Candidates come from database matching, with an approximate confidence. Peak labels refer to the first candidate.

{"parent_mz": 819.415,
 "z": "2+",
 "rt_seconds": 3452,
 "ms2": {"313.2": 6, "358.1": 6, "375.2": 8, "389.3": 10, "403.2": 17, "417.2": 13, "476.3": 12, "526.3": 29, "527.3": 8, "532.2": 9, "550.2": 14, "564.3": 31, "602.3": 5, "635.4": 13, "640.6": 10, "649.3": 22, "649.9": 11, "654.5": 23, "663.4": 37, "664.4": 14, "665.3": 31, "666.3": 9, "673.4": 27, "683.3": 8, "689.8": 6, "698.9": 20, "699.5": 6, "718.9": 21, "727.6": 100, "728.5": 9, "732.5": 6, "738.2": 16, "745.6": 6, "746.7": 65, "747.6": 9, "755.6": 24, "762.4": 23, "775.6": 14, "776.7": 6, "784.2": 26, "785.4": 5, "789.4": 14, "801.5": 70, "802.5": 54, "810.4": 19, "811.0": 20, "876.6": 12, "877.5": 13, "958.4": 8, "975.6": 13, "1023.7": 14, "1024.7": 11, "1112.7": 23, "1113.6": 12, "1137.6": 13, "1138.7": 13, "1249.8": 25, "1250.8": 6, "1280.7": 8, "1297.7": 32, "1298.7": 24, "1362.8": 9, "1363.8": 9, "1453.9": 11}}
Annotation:
a4	313.2
y3	389.3
y4	526.3
y4 iso1	527.3
y10^2	649.3
y5	663.4
y5 iso1	664.4
y11-H2O^2	689.8
y11^2	698.9
y12^2	727.6
y6-NH3	745.6
b13^2	746.7
b7 or y6	762.4
y13^2	784.2
prec-H2O^2	810.4
y7	876.6
b9-NH3	958.4
b9	975.6
y8	1023.7
y8 iso1	1024.7
b10	1112.7
b10 iso1	1113.6
y9	1137.6
b11	1249.8
b11 iso1	1250.8
y10-NH3	1280.7
y10	1297.7
y10 iso1	1298.7
b12	1362.8
b12 iso1	1363.8
Peptide call: AIGVC(+57.02)NFNVHHLEK (prob. 50%); alternatively AIGVC(+57.02)NFNVHHIEK (prob. 50%)
These differ only by I and L, which have the same mass.
Neutral mass: 1636.815 Da

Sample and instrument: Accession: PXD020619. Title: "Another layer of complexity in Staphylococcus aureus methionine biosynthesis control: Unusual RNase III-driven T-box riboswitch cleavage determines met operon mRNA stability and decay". Sample from Staphylococcus aureus subsp. aureus str. Newman. Proteolysis was carried out with trypsin. MS/MS fragmentation: CID. The fragment scans are low resolution (about ±0.5 m/z).